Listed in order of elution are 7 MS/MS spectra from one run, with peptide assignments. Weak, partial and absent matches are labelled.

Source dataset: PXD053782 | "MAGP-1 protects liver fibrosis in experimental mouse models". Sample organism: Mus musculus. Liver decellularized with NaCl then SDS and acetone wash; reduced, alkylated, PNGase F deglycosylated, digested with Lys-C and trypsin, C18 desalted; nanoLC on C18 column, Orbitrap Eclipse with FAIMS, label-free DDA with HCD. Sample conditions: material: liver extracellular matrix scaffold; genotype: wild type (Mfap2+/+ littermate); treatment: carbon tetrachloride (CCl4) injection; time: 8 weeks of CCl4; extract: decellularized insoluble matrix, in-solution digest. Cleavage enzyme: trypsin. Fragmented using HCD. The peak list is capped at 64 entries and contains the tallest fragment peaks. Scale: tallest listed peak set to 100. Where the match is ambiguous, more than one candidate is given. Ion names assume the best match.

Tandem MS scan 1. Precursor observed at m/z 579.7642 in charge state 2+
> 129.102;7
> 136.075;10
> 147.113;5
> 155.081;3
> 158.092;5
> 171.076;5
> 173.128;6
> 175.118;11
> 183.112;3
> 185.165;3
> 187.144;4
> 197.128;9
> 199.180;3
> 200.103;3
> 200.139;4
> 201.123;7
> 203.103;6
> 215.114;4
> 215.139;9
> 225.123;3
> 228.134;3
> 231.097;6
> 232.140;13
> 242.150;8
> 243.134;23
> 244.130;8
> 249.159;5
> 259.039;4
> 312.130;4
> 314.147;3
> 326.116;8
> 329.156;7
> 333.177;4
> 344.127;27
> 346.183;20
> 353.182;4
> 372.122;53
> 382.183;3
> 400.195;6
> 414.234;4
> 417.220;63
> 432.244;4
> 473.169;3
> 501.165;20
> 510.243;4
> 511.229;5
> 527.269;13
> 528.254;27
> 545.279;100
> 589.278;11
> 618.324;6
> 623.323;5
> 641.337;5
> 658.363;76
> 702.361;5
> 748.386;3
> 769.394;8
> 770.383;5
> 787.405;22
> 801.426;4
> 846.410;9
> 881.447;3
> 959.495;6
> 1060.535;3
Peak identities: 175.118 (y1 +R); 232.140 (y2 +G); 346.183 (y3 +N); 417.220 (y4 +A); 545.279 (y5 +Q); 658.363 (y6 +I); 787.405 (y7 +E); 259.039 (b2 +C(pyrocam)D); 372.122 (b3 +L); 501.165 (b4 +E); 158.092 (y1-NH3); 215.114 (y2-NH3); 329.156 (y3-NH3); 400.195 (y4-NH3); 528.254 (y5-NH3); 641.337 (y6-NH3); 769.394 (y7-H2O); 770.383 (y7-NH3); 344.127 (a3); 473.169 (a4); 200.103 (int(QA)); 215.139 (int(LE-CO)); 225.123 (int(LE-H2O)); 242.150 (int(IQ)); 243.134 (int(LE)); 314.147 (int(QAN))
Top candidate: C(pyrocam)DLEIQANGR
Confidence: 0.75
Competing matches: none
Precursor neutral mass: 1157.514 Da

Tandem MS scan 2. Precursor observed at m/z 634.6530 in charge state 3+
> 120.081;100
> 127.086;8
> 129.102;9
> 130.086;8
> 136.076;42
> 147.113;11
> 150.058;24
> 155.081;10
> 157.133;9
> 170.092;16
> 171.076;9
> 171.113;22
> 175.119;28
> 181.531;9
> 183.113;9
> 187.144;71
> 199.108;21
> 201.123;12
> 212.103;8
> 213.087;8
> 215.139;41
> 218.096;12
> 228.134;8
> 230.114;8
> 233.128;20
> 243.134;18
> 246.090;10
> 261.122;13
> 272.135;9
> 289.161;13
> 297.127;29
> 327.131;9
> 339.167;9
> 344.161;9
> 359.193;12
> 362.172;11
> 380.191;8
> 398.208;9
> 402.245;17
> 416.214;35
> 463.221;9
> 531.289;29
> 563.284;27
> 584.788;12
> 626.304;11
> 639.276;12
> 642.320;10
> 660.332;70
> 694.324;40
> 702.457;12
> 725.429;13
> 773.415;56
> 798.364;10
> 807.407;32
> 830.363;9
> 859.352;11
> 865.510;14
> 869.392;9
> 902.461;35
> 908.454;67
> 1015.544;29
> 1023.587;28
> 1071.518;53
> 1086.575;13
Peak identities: 175.119 (y1 +R); 289.161 (y2 +N); 402.245 (y3 +L); 531.289 (y4 +E); 660.332 (y5 +E); 773.415 (y6 +I); 902.461 (y7 +E); 1015.544 (y8 +L); 1086.575 (y9 +A); 215.139 (b2 +TL); 272.135 (y2-NH3); 642.320 (y5-H2O); 798.364 (b8-H2O); 869.392 (b9-H2O); 187.144 (a2)
Top candidate: TLAGEN(deam)QTALEIEELNR
Confidence: 0.75
Competing matches: TLAGENQ(deam)TALEIEELNR (confidence 0.15)
Precursor neutral mass: 1900.937 Da

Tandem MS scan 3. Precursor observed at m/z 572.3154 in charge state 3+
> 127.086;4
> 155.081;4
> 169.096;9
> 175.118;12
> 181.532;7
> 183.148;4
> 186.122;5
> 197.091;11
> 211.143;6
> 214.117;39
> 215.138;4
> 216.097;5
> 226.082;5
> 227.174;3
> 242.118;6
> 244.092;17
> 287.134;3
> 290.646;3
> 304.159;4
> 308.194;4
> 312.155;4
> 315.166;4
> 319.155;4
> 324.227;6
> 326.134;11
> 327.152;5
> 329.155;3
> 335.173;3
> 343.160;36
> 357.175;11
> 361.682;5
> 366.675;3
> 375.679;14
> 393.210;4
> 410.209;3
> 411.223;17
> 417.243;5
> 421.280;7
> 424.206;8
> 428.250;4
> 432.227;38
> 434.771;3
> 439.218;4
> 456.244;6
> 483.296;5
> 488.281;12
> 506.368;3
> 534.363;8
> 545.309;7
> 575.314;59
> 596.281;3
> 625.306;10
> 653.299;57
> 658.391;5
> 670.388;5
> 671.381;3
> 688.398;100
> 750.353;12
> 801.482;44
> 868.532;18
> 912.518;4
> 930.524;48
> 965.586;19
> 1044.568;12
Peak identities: 335.173 (y3 +GMK); 432.227 (y4 +P); 545.309 (y5 +L); 658.391 (y6 +I); 868.532 (y8 +PL); 434.771 (y8 2+); 965.586 (y9 +P); 483.296 (y9 2+); 329.155 (b3 +GDR); 242.118 (b5 2+ +GP); 596.281 (b6 +P(ox)); 653.299 (b7 +G); 327.152 (b7 2+); 750.353 (b8 +P); 375.679 (b8 2+); 424.206 (b9 2+ +P); 366.675 (b8-H2O 2+); 625.306 (a7); 308.194 (int(PPL)); 324.227 (int(PLI)); 421.280 (int(PPLI)); 534.363 (int(PPLIL)); 575.314 (int(P(ox)GPPPL))
Top candidate: GDRGPP(ox)GPPPLILPGMK
Confidence: 0.70
Competing matches: none
Precursor neutral mass: 1713.924 Da

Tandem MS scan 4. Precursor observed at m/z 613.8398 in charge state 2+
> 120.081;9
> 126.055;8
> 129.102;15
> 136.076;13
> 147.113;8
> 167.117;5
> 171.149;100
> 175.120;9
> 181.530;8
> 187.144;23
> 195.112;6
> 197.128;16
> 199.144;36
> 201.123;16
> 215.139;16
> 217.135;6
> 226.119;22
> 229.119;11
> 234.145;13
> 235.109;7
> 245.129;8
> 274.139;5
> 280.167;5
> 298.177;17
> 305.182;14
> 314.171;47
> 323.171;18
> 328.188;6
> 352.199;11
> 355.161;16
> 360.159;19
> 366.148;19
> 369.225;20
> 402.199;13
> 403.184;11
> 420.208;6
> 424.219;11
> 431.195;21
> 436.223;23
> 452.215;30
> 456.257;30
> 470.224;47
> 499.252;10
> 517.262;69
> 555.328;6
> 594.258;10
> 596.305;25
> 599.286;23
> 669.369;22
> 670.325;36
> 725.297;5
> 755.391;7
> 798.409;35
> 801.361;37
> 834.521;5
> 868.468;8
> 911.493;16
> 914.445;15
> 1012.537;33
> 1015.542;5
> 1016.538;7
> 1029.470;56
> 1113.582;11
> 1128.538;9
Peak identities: 175.120 (y1 +R); 369.225 (y3 +PP); 456.257 (y4 +S); 555.328 (y5 +V); 669.369 (y6 +N); 798.409 (y7 +E); 911.493 (y8 +L); 1012.537 (y9 +T); 1113.582 (y10 +T); 215.139 (b2 +IT); 352.199 (y3-NH3); 197.128 (b2-H2O); 298.177 (b3-H2O); 187.144 (a2)
Top candidate: ITTLENVSPPR
Confidence: 0.99
Competing matches: none
Mods: none; Bond coverage: 9 of 10; Precursor neutral mass: 1225.665 Da

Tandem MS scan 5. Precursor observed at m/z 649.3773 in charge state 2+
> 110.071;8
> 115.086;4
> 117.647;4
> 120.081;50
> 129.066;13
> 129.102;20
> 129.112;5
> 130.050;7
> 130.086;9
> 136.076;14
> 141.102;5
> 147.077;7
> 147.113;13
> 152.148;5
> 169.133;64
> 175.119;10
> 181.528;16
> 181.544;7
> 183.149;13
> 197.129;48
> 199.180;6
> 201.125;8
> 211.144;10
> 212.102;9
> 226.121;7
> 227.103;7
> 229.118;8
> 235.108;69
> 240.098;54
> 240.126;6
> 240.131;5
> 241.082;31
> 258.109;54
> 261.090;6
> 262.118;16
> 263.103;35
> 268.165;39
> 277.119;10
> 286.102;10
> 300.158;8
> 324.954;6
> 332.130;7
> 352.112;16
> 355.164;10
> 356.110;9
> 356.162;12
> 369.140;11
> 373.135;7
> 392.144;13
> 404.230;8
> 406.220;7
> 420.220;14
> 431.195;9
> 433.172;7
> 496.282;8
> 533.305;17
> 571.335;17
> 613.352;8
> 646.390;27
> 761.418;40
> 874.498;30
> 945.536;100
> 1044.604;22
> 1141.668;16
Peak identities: 175.119 (y1 +R); 420.220 (y4 +TSG); 533.305 (y5 +I); 646.390 (y6 +L); 761.418 (y7 +D); 874.498 (y8 +L); 945.536 (y9 +A); 1044.604 (y10 +V); 1141.668 (y11 +P); 571.335 (y11 2+); 129.102 (a2); 268.165 (int(PVA)); 300.158 (int(ALD))
Top candidate: GVPVALDLITSGR
Confidence: 0.99
Competing matches: none
Mods: none; Bond coverage: 9 of 12; Precursor neutral mass: 1296.740 Da

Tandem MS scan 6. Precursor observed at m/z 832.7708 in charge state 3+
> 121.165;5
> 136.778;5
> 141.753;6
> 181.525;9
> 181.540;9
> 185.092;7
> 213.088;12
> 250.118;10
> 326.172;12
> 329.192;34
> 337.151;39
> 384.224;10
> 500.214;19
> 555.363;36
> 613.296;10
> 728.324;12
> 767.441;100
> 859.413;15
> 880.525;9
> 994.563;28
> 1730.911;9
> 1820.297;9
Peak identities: 329.192 (y3 +PGR); 555.363 (y5 +LL); 767.441 (y7 +PD); 384.224 (y7 2+); 880.525 (y8 +I); 994.563 (y9 +N); 859.413 (b7); 337.151 (b3-H2O); 500.214 (b4-H2O); 613.296 (b5-H2O); 728.324 (b6-H2O); 185.092 (int(PS)); 213.088 (int(PD)); 326.172 (int(DLP))
Top candidate: EPQYLDLPSTATSVNIPDLLPGR
Confidence: 0.90
Competing matches: none
Mods: none; Bond coverage: 6 of 22; Precursor neutral mass: 2495.291 Da

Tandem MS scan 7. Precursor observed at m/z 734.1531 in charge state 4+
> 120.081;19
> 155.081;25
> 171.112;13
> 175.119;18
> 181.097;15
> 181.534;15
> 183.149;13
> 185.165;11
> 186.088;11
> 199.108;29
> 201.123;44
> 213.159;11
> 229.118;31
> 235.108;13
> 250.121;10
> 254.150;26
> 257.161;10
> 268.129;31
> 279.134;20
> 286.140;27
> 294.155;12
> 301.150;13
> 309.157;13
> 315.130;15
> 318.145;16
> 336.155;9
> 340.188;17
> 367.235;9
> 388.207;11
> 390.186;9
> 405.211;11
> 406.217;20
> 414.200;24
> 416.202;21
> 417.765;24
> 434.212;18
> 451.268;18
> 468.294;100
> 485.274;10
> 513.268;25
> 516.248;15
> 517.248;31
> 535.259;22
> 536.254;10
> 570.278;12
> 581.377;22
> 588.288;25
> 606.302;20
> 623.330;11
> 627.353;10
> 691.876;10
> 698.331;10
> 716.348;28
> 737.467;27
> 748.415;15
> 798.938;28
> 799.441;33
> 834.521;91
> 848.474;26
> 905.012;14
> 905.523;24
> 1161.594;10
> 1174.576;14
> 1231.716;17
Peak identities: 175.119 (y1 +R); 468.294 (y4 +PPV); 581.377 (y5 +I); 737.467 (y7 +GV); 834.521 (y8 +P); 417.765 (y8 2+); 1231.716 (y13); 691.876 (y14 2+ +E(na)); 748.415 (y15 2+ +I); 798.938 (y16 2+ +T); 848.474 (y17 2+ +V); 905.012 (y18 2+ +L); 229.118 (b2 +VE); 286.140 (b3 +G); 414.200 (b5 +GA); 513.268 (b6 +V); 257.161 (y2-NH3); 451.268 (y4-NH3); 268.129 (b3-H2O); 201.123 (a2); 485.274 (a6); 155.081 (int(PG)); 171.112 (int(AV)); 185.165 (int(VL-CO)); 186.088 (int(GGA)); 213.159 (int(VL)); 254.150 (int(PGV)); 301.150 (int(AGTA)); 315.130 (int(EGGA)); 340.188 (int(PLE)); 367.235 (int(PGVI)); 799.441 (y16 2+ M+1)
Top candidate: VEGGAVPLESSVLVTIEPAGTAPGVIPPVR with a sodium ion in place of a proton (+21.982 Da); the site is not settled
Confidence: 0.90
Competing matches: none
Precursor neutral mass: 2932.583 Da